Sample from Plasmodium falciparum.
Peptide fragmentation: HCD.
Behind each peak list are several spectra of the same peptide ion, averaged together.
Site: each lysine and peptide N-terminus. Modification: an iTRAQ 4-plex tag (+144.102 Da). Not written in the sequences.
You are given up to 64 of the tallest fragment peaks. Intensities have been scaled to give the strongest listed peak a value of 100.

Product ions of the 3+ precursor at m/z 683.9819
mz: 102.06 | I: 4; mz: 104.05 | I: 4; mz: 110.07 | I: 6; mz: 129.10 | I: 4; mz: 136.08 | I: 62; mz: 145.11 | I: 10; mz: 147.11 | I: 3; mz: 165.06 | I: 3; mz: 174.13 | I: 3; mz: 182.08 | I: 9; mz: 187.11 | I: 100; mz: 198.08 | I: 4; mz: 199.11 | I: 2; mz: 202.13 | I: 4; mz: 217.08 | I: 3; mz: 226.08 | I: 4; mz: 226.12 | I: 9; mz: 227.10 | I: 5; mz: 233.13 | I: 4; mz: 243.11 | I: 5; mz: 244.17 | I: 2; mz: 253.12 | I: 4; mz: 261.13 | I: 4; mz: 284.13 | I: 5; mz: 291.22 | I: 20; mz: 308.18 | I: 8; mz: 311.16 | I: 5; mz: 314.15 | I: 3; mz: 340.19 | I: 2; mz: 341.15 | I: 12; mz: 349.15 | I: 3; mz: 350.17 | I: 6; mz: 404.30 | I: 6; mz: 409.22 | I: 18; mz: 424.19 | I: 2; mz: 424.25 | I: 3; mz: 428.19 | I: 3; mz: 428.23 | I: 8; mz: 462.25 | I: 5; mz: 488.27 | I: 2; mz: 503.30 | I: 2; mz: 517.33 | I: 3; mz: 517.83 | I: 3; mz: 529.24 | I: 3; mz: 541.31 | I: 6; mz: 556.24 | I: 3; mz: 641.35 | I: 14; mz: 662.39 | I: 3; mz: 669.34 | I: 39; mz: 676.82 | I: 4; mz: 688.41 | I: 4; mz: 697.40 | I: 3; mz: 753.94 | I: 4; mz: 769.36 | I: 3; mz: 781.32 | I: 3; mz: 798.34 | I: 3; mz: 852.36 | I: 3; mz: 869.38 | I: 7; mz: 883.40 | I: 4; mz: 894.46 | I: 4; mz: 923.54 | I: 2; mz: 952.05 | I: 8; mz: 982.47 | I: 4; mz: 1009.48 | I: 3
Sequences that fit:
1) YTPYPQDTNQNAYYPA | 90%
Modified residues: only the fixed ones
Molecular formula: C91[13C]3H128N21[15N]O30
Matched intensity: 64%
What each peak is: 187.11: y2; 350.17: y3; 308.18: b1; 409.22: b2; 669.34: b4; 894.46: b6; 1009.48: b7; 488.27: b3-H2O; 641.35: a4; 199.11: int. TP; 217.08: int. DT; 226.12: int. PQ; 233.13: int. PY-CO; 243.11: int. NQ; 261.13: int. PY; 314.15: int. QNA; 341.15: int. PQD; 349.15: int. NAY; 424.19: int. YYP; 428.19: int. NQNA; 556.24: int. PQDTN; 136.08: imm. Y; 145.11: whole tag